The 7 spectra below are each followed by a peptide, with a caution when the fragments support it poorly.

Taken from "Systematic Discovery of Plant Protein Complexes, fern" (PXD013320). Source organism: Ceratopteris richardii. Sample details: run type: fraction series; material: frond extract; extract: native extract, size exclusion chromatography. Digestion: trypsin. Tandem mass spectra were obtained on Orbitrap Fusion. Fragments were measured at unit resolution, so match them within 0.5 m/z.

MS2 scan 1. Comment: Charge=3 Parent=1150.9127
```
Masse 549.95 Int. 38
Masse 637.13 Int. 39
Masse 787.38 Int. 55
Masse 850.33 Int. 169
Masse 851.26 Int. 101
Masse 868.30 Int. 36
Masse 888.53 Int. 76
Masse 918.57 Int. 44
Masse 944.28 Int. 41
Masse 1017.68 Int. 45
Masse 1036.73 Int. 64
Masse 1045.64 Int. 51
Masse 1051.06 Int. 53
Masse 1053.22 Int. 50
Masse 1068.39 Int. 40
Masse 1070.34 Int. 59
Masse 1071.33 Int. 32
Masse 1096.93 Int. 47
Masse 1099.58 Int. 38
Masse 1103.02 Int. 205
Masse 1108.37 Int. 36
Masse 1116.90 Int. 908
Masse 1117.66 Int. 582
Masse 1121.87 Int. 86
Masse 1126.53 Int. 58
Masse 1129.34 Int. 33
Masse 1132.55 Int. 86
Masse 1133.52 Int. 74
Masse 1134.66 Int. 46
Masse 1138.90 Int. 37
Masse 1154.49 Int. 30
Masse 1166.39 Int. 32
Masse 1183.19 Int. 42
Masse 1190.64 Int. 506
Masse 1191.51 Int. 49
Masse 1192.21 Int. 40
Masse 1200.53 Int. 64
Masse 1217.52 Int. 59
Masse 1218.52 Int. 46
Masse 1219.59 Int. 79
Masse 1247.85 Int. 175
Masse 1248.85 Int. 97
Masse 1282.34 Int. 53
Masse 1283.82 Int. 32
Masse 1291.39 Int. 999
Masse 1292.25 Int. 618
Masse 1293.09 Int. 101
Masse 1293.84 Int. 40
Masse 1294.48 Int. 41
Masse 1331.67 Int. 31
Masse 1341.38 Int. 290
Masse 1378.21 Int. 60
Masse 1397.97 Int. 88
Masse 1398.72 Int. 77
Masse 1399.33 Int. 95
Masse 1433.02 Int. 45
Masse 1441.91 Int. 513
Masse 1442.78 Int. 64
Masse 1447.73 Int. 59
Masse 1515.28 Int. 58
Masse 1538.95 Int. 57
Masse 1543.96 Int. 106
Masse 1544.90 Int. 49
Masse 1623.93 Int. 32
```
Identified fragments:
- 1623.93: y15
- 918.57: y17(2+) +VI
- 1068.39: y20(2+) +PSD
- 1116.90: y21(2+) +P
- 1190.64: y22(2+) +F
- 1247.85: y23(2+) +D
- 1291.39: y24(2+) +S
- 1397.97: y26(2+) +NV
- 868.30: b8
- 1070.34: b10 +SD
- 1217.52: b11 +F
- 850.33: b8-18
- 1200.53: b11-17
- 851.26: b8-18 M+1
- 1071.33: b10 M+1
- 1218.52: b11 M+1
Peptide: ESM(ox)GFSNVSDFPPSDVISLSIENLEGKPVPLK picked at isotope +2 (uncertain, 55%) / ESM(ox)GFSNVSDFPPSDVISLSIEN(deam)LEGKPVPLK picked at isotope +1 (outside chance, 30%) / anything else (outside chance, 15%)
The extra dalton could be deamidation or an isotope peak.

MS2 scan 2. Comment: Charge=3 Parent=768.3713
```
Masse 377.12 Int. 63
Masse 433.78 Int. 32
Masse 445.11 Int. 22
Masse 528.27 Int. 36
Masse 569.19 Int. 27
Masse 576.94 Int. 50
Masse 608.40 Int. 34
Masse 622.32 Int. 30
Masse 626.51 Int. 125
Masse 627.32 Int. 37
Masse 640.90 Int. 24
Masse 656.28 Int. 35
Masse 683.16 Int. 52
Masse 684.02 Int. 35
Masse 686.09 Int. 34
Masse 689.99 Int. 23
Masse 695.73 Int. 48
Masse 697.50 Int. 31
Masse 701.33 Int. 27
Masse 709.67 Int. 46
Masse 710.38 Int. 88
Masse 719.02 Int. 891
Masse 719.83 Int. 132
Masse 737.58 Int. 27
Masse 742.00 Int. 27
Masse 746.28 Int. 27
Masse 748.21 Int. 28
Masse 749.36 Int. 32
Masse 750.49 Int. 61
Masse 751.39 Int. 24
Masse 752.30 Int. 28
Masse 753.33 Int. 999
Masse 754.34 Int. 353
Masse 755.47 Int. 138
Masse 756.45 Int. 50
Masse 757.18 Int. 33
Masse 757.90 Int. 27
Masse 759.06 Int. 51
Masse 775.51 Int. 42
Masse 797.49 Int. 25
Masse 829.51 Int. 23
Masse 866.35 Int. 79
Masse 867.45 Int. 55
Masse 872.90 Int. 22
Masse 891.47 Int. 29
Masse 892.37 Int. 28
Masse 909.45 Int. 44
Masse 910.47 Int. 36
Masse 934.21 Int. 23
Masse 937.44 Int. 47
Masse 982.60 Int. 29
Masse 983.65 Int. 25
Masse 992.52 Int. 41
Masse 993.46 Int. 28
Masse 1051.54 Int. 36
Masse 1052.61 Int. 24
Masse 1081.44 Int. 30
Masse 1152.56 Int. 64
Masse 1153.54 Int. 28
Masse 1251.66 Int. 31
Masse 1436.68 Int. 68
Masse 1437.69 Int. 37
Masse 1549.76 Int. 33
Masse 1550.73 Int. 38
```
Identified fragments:
- 569.19: y5
- 656.28: y6 +S
- 753.33: y7 +P
- 866.35: y8 +I
- 433.78: y8(2+)
- 937.44: y9 +A
- 1051.54: y10 +N
- 697.50: y14(2+)
- 797.49: y16(2+) +TV
- 445.11: b5
- 909.45: b9
- 1081.44: b11 +TA
- 1152.56: b12 +A
- 576.94: b12(2+)
- 1251.66: b13 +V
- 626.51: b13(2+)
- 1436.68: b15 +NA
- 719.02: b15(2+)
- 1549.76: b16 +I
- 775.51: b16(2+)
- 891.47: b9-18
- 754.34: y7 M+1
- 1052.61: y10 M+1
- 1153.54: b12 M+1
- 1437.69: b15 M+1
- 1550.73: b16 M+1
Peptide: DGSGQYTTVTAAVNAIPSSYSGR picked at isotope +1 (secure, 99%)
Share of listed intensity explained: 67%; Bond coverage: 11 of 22; Residues whose order the peaks leave open: D1-Q5, Y6-T7, T8-V9, T10-A11, S19-R23

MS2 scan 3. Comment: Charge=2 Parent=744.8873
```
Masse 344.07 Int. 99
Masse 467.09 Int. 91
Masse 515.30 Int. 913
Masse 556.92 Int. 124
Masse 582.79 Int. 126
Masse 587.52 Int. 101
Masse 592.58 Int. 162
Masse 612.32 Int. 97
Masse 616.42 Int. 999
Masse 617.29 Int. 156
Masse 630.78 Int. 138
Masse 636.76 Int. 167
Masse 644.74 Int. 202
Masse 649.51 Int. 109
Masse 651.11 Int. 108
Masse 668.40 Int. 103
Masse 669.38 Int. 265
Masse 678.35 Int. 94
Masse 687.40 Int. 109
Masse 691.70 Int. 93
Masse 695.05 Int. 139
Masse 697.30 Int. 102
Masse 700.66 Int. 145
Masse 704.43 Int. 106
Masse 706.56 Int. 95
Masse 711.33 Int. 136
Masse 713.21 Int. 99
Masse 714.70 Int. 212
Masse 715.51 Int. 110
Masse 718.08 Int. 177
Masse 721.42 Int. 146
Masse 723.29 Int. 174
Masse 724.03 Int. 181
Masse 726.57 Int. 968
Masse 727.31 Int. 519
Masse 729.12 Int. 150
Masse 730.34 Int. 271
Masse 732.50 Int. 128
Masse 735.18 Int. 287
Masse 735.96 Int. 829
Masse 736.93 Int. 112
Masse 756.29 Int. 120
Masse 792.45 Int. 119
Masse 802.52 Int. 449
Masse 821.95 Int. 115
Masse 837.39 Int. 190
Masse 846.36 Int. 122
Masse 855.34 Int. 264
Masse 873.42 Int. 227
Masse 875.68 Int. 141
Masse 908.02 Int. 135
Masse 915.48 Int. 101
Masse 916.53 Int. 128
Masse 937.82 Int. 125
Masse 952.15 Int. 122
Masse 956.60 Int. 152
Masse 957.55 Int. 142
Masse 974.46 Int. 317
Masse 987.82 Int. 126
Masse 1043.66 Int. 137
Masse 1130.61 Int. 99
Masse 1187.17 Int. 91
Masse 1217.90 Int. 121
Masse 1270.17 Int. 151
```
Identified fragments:
- 515.30: y4
- 616.42: y5 +T
- 802.52: y7 +SV
- 915.48: y8 +L
- 1043.66: y9 +Q
- 1130.61: y10 +S
- 687.40: b7
- 873.42: b9 +SV
- 974.46: b10 +T
- 669.38: b7-18
- 956.60: b10-18
- 735.96: parent-18(2+)
- 617.29: y5 M+1
Peptide: SIASSQLSVTPENR (secure, 99%)
Share of listed intensity explained: 36%; Bond coverage: 6 of 13; Residues whose order the peaks leave open: S1-S4, S8-V9, P11-R14

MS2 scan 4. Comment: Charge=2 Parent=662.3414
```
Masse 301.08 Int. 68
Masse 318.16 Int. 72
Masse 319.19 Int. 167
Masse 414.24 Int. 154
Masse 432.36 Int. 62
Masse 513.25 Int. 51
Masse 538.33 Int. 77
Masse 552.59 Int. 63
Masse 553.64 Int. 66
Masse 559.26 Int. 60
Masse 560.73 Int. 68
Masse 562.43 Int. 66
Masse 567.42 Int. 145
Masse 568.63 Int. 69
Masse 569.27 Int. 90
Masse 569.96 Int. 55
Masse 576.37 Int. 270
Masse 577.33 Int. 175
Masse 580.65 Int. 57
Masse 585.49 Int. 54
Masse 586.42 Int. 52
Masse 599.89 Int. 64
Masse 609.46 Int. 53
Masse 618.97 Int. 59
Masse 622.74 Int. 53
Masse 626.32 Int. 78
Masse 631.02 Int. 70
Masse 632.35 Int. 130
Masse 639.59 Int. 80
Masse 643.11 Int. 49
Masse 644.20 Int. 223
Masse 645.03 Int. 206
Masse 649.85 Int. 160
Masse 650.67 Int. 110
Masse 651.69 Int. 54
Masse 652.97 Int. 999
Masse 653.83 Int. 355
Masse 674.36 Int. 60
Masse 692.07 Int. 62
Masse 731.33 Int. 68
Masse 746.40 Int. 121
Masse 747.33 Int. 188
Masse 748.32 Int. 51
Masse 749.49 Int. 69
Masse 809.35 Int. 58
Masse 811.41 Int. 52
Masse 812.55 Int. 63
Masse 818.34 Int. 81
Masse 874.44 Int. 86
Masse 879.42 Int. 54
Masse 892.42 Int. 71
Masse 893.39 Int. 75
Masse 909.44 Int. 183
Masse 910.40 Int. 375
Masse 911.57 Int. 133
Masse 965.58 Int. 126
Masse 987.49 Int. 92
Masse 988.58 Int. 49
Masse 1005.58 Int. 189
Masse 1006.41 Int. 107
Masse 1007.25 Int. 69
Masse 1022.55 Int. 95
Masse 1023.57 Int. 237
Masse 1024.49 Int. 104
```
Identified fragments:
- 319.19: y3 +N(deam)GK
- 432.36: y4 +I
- 632.35: y6 +SL
- 747.33: y7 +D
- 910.40: y8 +Y
- 1023.57: y9 +L
- 576.37: y10(2+) +Q
- 414.24: b4
- 577.33: b5 +Y
- 1005.58: b9
- 893.39: y8-17
- 567.42: y10-18(2+)
- 559.26: b5-18
- 674.36: b6-18
- 874.44: b8-18
- 987.49: b9-18
- 652.97: parent-18(2+)
- 748.32: y7 M+1
- 911.57: y8 M+1
- 1006.41: b9 M+1
- 1024.49: y9 M+1
Peptide: ATQLYDSLIN(deam)GK (probable, 95%)
Share of listed intensity explained: 51%; Bond coverage: 7 of 11; Residues whose order the peaks leave open: A1-T2, S7-L8, N10-K12

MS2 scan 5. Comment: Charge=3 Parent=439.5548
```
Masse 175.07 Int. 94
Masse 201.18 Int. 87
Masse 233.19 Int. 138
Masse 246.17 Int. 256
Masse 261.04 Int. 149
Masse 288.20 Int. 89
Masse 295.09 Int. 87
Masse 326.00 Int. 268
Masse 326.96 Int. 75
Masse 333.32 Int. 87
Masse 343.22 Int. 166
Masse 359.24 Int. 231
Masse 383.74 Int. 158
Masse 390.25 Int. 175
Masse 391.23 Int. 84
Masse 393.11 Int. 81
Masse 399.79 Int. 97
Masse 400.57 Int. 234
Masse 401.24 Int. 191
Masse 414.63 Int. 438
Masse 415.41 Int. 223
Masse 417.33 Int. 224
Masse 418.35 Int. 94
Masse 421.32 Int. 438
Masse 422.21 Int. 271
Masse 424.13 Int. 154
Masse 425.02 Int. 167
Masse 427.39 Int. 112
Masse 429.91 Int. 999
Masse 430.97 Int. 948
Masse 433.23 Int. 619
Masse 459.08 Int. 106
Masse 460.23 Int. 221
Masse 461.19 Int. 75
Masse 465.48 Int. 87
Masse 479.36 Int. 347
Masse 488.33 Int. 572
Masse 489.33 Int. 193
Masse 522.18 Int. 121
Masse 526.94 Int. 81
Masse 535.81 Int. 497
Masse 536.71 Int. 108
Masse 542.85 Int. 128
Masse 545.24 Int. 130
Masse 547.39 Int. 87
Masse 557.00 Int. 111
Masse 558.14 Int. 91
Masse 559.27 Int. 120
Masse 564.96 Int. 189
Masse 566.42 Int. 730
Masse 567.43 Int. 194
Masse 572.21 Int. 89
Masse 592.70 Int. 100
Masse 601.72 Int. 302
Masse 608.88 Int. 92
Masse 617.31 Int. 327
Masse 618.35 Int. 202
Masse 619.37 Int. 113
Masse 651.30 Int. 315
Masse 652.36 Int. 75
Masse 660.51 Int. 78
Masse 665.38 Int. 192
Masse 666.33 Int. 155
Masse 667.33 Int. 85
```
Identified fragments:
- 175.07: y1 +R
- 246.17: y2 +A
- 359.24: y3 +L
- 488.33: y4 +E
- 651.30: y5 +Y
- 601.72: y10(2+)
- 665.38: b6
- 333.32: b6(2+)
- 414.63: b7(2+) +Y
- 479.36: b8(2+) +E
- 535.81: b9(2+) +L
- 233.19: b2-18
- 401.24: b4-18
- 433.23: parent-18(3+)
- 489.33: y4 M+1
- 652.36: y5 M+1
Peptide: LHAPDMYELAR picked at isotope +1 (secure, 99%)
Share of listed intensity explained: 33%; Bond coverage: 6 of 10; Residues whose order the peaks leave open: H2-M6

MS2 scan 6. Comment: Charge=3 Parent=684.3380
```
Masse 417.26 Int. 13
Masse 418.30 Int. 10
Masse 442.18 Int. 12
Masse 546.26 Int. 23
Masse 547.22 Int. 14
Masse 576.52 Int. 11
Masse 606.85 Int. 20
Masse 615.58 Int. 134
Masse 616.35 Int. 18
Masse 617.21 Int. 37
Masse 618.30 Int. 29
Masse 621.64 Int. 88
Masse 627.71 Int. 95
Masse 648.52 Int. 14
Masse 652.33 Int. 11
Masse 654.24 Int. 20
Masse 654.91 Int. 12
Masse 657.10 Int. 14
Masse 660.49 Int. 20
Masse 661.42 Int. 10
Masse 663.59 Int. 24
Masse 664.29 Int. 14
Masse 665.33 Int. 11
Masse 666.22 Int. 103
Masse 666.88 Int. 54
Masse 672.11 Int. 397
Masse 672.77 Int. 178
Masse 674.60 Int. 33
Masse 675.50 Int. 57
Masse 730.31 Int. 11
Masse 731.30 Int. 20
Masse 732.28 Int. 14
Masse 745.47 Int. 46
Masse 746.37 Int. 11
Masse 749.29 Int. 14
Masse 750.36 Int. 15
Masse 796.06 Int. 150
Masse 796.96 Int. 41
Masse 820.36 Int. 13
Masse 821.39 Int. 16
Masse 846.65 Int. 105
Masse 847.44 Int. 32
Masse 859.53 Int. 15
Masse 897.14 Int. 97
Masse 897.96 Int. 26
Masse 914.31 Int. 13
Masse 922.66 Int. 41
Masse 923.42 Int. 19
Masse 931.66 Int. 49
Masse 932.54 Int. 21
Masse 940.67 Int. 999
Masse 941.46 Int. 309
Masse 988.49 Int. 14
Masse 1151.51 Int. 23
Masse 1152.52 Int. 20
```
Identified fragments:
- 745.47: y13(2+)
- 796.06: y14(2+) +T
- 846.65: y15(2+) +T
- 897.14: y16(2+) +T
- 940.67: y17(2+) +S
- 627.71: y17(3+)
- 674.60: b13(2+)
- 931.66: y17-18(2+)
- 621.64: y17-18(3+) or y17-17(3+)
Peptide: AVSTTTEESVQDVSTDKPR picked at isotope +1 (probable, 90%)
Share of listed intensity explained: 46%; Bond coverage: 6 of 18; Residues whose order the peaks leave open: A1-V2, E7-V13, S14-R19

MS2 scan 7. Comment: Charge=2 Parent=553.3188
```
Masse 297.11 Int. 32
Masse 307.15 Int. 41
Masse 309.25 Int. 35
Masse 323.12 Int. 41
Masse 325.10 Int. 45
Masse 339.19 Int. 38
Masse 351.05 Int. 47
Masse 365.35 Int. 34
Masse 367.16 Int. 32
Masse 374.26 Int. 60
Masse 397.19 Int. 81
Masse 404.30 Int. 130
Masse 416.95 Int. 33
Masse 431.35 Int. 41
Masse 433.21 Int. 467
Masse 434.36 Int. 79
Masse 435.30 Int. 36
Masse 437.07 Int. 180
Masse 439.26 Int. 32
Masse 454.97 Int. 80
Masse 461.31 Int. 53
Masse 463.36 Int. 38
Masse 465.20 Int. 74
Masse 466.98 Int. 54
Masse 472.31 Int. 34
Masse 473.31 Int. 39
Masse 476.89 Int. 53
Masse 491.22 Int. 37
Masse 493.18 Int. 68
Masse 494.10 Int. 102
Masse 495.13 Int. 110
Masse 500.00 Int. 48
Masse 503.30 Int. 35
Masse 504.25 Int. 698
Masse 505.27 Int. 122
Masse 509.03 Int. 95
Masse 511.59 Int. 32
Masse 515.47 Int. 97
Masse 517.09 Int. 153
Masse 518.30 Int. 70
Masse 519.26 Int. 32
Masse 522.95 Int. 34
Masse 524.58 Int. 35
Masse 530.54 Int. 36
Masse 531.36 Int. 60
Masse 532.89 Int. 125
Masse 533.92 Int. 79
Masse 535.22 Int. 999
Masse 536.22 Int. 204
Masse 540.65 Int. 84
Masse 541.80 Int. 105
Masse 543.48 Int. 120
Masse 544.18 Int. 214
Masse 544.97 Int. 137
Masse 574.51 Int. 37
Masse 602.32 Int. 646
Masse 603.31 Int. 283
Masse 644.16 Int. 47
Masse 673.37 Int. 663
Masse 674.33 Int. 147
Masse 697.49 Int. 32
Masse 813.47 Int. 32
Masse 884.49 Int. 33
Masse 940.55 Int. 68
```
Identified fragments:
- 433.21: y4
- 504.25: y5 +A
- 603.31: y6 +V
- 374.26: b3 +LLF
- 503.30: b4 +E
- 602.32: b5 +V
- 673.37: b6 +A
- 940.55: b9 +PLG
- 544.18: parent-18(2+)
- 434.36: y4 M+1
- 505.27: y5 M+1
- 674.33: b6 M+1
Peptide: LLFEVAPLGF (probable, 95%)
Share of listed intensity explained: 45%; Bond coverage: 5 of 9; Residues whose order the peaks leave open: L1-F3, P7-G9